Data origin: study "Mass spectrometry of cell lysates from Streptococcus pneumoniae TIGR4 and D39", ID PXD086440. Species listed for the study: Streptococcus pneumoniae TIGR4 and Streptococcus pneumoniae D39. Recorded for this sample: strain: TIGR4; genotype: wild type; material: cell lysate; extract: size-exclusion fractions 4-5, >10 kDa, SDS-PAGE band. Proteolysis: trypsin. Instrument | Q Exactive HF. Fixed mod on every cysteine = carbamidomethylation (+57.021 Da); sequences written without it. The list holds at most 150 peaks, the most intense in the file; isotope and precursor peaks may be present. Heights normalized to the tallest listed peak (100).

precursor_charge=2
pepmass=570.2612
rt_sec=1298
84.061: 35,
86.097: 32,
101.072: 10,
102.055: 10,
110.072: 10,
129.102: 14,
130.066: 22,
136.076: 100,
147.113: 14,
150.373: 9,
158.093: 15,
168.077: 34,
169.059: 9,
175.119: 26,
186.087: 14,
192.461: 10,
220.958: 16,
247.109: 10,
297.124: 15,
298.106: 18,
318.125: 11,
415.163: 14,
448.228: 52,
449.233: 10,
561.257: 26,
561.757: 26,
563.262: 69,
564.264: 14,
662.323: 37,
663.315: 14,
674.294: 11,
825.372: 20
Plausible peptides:
- QGEYVDLCR (0.99)
Modified residues: only the fixed ones; Elemental formula: C47H74N14O17S; Precursor mass error: +0.1 ppm; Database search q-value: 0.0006; Protein: Threonine--tRNA ligase (thrS, Q04JD7); Residues: 174-182; Precursor neutral mass: 1138.508 Da; Order taken from the database: Q1-G2, E3-Y4, L7-C8
Fragment assignments: 175.119 = y_1 | 448.228 = y_3 | 563.262 = y_4 | 662.323 = y_5 | 186.087 = b_2 | 318.125 = y_2-NH3 | 168.077 = b_2-H2O | 169.059 = b_2-NH3 | 297.124 = b_3-H2O | 298.106 = b_3-NH3 | 101.072 = a_1 | 158.093 = a_2 | 561.257 = precursor-H2O 2+ | 86.097 = immonium L/I | 102.055 = immonium E | 136.076 = immonium Y | 449.233 = y_3 isotope | 561.757 = precursor-H2O 2+ isotope | 564.264 = y_4 isotope